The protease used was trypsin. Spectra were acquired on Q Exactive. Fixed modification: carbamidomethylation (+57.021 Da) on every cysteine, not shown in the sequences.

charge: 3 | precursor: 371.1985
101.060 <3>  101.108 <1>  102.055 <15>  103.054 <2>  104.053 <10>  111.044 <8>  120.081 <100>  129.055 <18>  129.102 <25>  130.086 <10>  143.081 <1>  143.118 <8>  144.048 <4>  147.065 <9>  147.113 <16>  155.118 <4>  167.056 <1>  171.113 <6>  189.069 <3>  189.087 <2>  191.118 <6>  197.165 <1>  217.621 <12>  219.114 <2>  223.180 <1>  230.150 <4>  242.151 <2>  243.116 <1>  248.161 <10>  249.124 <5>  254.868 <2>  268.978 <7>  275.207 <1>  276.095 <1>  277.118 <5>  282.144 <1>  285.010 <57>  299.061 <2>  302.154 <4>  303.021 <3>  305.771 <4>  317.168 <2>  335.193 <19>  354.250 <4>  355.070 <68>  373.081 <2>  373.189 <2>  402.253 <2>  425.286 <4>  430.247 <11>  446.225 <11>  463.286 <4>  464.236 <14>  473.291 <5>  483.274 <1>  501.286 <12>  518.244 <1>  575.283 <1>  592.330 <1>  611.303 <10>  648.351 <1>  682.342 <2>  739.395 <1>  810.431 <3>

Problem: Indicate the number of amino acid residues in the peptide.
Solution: Its length is 10 residues.

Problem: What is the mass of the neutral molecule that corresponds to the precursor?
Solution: 1110.574 Da, i.e. (m/z − 1.00728) × 3.

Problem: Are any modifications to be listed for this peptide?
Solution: Modifications to report: none.

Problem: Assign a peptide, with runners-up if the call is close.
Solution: KMGLAFESTK
Assignment confidence: 99%

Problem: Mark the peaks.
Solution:
mz,ion
147.113,y1
248.161,y2
335.193,y3
464.236,y4
611.303,y5
682.342,y6
317.168,b3
430.247,b4
501.286,b5
648.351,b6
129.102,y1-H2O
130.086,y1-NH3
230.150,y2-H2O
446.225,y4-H2O
243.116,b2-NH3
483.274,b5-H2O
101.108,a1
402.253,a4
473.291,a5
143.118,int. GL-CO
171.113,int. GL
189.069,int. MG
189.087,int. ST
191.118,int. AF-CO
219.114,int. AF
242.151,int. GLA
249.124,int. FE-CO
277.118,int. FE
302.154,int. MGL
373.189,int. MGLA
102.055,imm(E)
104.053,imm(M)
120.081,imm(F)

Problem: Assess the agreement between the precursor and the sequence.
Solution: Referenced to the computed m/z of 371.1987, the error is -0.6 ppm.

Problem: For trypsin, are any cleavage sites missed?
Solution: 1, namely after K1.

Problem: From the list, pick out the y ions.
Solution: y1, y2, y3, y4, y5 and y6.